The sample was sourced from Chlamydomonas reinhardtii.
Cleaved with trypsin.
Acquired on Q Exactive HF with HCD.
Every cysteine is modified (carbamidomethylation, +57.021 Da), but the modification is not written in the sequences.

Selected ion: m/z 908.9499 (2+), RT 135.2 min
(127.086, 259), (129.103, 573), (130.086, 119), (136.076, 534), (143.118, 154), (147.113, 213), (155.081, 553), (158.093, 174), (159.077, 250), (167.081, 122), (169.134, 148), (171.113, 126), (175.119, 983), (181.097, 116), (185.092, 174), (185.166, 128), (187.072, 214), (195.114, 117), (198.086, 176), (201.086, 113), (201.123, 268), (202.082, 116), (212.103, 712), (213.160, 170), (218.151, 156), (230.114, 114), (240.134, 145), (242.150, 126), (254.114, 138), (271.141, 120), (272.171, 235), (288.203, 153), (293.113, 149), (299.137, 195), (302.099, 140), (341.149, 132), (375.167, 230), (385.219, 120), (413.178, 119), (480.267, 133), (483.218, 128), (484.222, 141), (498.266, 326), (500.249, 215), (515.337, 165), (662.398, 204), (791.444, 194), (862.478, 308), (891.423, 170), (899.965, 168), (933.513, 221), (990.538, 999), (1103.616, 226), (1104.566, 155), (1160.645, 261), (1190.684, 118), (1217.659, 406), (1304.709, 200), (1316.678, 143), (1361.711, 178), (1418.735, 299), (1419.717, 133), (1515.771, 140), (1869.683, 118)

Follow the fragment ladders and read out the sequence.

A precursor at m/z 908.9499 with charge 2+ means a neutral mass of 1815.885 Da.

Series: y; read from: C-terminus; start: water plus a proton (19.018):
y1 175.119: +156.101 = R
y2 288.203: +113.084 = L/I
y 515.337: +227.134 = perhaps A + R, or L/I + N, or Q + V (order unknown)
y 662.398: +147.061 = F
y 791.444: +129.046 = E
y 862.478: +71.034 = A
y 933.513: +71.035 = A
y 990.538: +57.025 = G
y 1103.616: +113.078 = L/I
y 1160.645: +57.029 = G
y 1217.659: +57.014 = G
y 1304.709: +87.050 = S
y 1361.711: +57.002 = G
y 1418.735: +57.024 = G
y 1515.771: +97.036 = P
Going from the last y ion to the whole peptide (MH+): 301.12 = perhaps D + W (order unknown)

b ladder from the N-terminus, baseline proton = 1.007:
b 187.072: +186.065 = perhaps W, or A + D, or E + G (order unknown)
b 302.099: +115.027 = D

What the steps support is (186.065 Da)DPGGSGGLGAAEF(227.134 Da)LR; they leave the rest open. L stands for leucine or isoleucine, which have the same mass.

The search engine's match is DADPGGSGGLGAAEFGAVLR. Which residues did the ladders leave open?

186.065 = DA (calculated 186.064)
227.134 = GAV (calculated 227.127)
Its calculated mass is 1815.875 Da, and the precursor gives 1815.885.

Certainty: very high
Peak identities:
- 990.538: y10
- 175.119: y1
- 212.103: int(PGG)
- 1217.659: y13
- 862.478: y8
- 1418.735: y16
- 1160.645: y12
- 159.077: a2
- 1103.616: y11
- 933.513: y9
- 187.072: b2
- 662.398: y6
- 1304.709: y14
- 299.137: int(PGGS)
- 791.444: y7
- 1361.711: y15
- 158.093: y1-17
- 515.337: y5
- 288.203: y2
- 302.099: b3
- 1515.771: y17
- 242.150: int(LGA)
- 413.178: int(PGGSGG)
- 202.082: int(GGS)